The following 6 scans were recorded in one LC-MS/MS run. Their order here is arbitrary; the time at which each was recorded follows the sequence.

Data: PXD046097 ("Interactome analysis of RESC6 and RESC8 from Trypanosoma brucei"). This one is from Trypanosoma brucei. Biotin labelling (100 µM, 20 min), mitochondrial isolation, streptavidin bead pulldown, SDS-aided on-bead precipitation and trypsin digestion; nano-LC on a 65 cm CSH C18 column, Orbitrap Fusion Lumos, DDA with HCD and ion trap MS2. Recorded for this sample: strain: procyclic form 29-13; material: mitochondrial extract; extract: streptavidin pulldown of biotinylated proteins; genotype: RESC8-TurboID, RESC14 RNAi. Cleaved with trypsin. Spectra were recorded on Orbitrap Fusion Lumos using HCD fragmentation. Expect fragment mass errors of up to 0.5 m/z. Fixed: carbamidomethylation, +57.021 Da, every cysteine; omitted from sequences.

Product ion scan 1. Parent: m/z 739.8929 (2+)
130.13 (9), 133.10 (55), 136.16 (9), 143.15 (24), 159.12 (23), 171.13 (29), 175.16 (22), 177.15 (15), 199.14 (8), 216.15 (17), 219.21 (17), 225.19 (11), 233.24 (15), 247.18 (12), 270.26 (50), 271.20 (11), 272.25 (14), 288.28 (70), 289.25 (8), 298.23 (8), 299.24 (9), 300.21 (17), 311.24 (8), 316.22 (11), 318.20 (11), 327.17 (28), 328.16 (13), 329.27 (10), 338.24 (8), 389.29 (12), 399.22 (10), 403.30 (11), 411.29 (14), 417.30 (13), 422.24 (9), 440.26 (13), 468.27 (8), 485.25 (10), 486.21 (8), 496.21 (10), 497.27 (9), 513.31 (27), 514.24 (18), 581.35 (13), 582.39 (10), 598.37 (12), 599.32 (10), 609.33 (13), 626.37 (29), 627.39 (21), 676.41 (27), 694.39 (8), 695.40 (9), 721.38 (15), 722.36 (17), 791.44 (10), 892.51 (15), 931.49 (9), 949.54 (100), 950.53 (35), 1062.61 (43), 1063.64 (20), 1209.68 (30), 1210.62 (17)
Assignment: GIVFLGTDCIDIR 99%
Fragment matches:
m/z 143.15: a2
m/z 171.13: b2
m/z 175.16: y1
m/z 270.26: b3
m/z 288.28: y2
m/z 389.29: a4
m/z 399.22: b4-18
m/z 403.30: y3
m/z 417.30: b4
m/z 676.41: y5
m/z 791.44: y6
m/z 892.51: y7
m/z 931.49: y8-18
m/z 949.54: y8
m/z 950.53: y8+i
m/z 1062.61: y9
m/z 1063.64: y9+i
m/z 1209.68: y10
m/z 1210.62: y10+i
tR = 62.9 min

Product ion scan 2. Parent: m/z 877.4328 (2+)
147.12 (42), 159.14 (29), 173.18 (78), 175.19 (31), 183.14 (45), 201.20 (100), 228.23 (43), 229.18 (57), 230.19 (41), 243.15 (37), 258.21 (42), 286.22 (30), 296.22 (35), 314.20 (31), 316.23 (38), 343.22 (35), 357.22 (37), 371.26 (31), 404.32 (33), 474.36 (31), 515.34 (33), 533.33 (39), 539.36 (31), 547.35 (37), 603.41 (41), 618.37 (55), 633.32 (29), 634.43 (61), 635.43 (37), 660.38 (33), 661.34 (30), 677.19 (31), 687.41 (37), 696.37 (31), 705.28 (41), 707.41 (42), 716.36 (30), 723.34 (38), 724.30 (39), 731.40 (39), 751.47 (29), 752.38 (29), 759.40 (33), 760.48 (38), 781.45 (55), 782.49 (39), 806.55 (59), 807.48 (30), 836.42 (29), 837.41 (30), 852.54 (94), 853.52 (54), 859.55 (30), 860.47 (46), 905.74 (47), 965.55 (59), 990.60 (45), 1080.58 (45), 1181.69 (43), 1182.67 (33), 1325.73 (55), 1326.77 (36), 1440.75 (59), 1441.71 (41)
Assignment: ISIDGSTDIAFTEDAAK 99%
Fragment matches:
m/z 147.12: y1
m/z 173.18: a2
m/z 201.20: b2
m/z 286.22: a3
m/z 314.20: b3
m/z 404.32: y4
m/z 533.33: y5
m/z 634.43: y6
m/z 781.45: y7
m/z 852.54: y8
m/z 853.52: y8+i
m/z 965.55: y9
m/z 1080.58: y10
m/z 1181.69: y11
m/z 1182.67: y11+i
m/z 1325.73: y13
m/z 1326.77: y13+i
m/z 1440.75: y14
m/z 1441.71: y14+i
tR = 51.2 min

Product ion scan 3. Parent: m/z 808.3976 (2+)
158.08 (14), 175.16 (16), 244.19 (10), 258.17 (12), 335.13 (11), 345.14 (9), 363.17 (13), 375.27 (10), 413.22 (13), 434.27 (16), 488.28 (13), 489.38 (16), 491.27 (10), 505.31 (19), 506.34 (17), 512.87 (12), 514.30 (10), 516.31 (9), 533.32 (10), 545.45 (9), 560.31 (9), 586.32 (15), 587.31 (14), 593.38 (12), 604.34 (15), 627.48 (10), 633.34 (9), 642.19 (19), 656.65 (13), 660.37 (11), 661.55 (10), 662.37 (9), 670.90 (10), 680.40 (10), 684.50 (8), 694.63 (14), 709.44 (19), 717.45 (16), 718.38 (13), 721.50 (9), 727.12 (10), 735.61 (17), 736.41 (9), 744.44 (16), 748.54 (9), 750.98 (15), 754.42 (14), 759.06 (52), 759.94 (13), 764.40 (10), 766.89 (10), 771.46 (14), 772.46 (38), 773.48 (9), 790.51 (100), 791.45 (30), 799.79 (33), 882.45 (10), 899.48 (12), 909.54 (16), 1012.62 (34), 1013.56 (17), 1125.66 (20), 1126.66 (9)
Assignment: CSDKLLQEGATHEK 99%
Fragment matches:
m/z 258.17: y2-18
m/z 335.13: a3
m/z 345.14: b3-18
m/z 363.17: b3
m/z 413.22: y3
m/z 491.27: b4
m/z 514.30: y4
m/z 586.32: b5-18
m/z 604.34: b5
m/z 627.48: y11^2
m/z 717.45: b6
m/z 754.42: y7-17
m/z 771.46: y7
m/z 799.79: p-18^2
m/z 882.45: y8-17
m/z 899.48: y8
m/z 1012.62: y9
m/z 1125.66: y10
m/z 1126.66: y10+i
tR = 24.9 min

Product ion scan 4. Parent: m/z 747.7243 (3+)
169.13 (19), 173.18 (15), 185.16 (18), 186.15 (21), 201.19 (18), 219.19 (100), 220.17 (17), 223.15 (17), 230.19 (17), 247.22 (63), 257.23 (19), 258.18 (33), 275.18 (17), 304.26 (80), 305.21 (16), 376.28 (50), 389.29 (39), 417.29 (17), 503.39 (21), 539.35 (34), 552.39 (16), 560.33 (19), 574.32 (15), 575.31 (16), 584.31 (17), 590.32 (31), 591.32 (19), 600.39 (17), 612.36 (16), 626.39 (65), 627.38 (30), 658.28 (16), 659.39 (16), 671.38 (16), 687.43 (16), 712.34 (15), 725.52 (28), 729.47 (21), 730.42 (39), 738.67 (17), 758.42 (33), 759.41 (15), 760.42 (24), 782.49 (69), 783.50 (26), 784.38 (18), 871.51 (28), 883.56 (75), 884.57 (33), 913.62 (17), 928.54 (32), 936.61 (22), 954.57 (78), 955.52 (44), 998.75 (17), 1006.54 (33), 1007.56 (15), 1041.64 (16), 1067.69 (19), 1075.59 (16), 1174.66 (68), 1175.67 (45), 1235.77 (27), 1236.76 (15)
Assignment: VFGISSGKDDPAIATGVSYTQK 99%
Fragment matches:
m/z 219.19: a2
m/z 247.22: b2
m/z 257.23: y2-18
m/z 258.18: y2-17
m/z 275.18: y2
m/z 304.26: b3
m/z 376.28: y3
m/z 417.29: b4
m/z 539.35: y4
m/z 552.39: b11^2
m/z 626.39: y5
m/z 627.38: y5+i
m/z 725.52: y6
m/z 730.42: b15^2
m/z 782.49: y7
m/z 783.50: y7+i
m/z 883.56: y8
m/z 884.57: y8+i
m/z 936.61: y9-18
m/z 954.57: y9
m/z 955.52: y9+i
m/z 1006.54: b10
m/z 1007.56: b10+i
m/z 1067.69: y10
m/z 1174.66: b12
m/z 1175.67: b12+i
m/z 1235.77: y12
m/z 1236.76: y12+i
tR = 48.2 min

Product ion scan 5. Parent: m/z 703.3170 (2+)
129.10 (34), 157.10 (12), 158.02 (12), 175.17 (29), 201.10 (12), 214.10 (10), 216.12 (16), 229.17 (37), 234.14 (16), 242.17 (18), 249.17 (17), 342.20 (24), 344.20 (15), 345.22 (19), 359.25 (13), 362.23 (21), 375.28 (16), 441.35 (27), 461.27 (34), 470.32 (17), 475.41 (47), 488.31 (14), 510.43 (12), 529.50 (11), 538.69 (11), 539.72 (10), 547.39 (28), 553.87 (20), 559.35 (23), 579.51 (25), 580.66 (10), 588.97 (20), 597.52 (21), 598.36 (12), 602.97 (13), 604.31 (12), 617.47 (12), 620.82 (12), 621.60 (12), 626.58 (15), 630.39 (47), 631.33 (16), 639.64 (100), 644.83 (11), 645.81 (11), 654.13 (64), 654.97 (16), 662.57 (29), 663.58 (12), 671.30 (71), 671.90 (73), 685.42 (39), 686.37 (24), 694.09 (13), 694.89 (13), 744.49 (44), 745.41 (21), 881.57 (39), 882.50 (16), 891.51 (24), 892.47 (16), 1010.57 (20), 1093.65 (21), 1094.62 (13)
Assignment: TM[+15.9949]M[+15.9949]EHNAALAER 99%
Fragment matches:
m/z 157.10: y1-18
m/z 175.17: y1
m/z 249.17: b2
m/z 375.28: y3
m/z 441.35: y8^2
m/z 470.32: y4-18
m/z 488.31: y4
m/z 559.35: y5
m/z 579.51: y10^2
m/z 630.39: y6
m/z 631.33: y6+i
m/z 744.49: y7
m/z 745.41: y7+i
m/z 881.57: y8
m/z 882.50: y8+i
m/z 1010.57: y9
tR = 20.9 min

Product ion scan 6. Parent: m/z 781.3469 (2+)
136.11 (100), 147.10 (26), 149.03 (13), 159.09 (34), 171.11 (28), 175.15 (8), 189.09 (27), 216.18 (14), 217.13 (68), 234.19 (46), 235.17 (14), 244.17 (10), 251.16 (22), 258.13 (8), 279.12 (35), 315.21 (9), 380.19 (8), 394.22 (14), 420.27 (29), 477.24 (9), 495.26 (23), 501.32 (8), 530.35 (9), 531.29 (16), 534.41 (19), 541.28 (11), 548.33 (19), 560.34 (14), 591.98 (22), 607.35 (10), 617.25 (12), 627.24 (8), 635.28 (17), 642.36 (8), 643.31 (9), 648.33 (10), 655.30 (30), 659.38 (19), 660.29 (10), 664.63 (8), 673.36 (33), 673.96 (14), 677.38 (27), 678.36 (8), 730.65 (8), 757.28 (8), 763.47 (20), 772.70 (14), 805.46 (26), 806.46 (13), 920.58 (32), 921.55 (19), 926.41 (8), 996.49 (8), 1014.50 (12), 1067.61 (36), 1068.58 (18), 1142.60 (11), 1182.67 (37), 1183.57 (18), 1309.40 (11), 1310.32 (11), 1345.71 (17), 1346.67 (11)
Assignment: TDYDFDKEQWSK 99%
Fragment matches:
m/z 136.11: immonium Y
m/z 147.10: y1
m/z 159.09: immonium W
m/z 189.09: a2
m/z 216.18: y2-18
m/z 217.13: b2
m/z 234.19: y2
m/z 380.19: b3
m/z 420.27: y3
m/z 477.24: b4-18
m/z 495.26: b4
m/z 530.35: y4-18
m/z 531.29: y4-17
m/z 534.41: y8^2
m/z 548.33: y4
m/z 591.98: y9^2
m/z 642.36: b5
m/z 659.38: y5-18
m/z 660.29: y5-18+i
m/z 673.36: y10^2
m/z 677.38: y5
m/z 678.36: y5+i
m/z 730.65: y11^2
m/z 757.28: b6
m/z 805.46: y6
m/z 806.46: y6+i
m/z 920.58: y7
m/z 921.55: y7+i
m/z 996.49: b8-18
m/z 1014.50: b8
m/z 1067.61: y8
m/z 1068.58: y8+i
m/z 1142.60: b9
m/z 1182.67: y9
m/z 1183.57: y9+i
m/z 1345.71: y10
m/z 1346.67: y10+i
tR = 38.0 min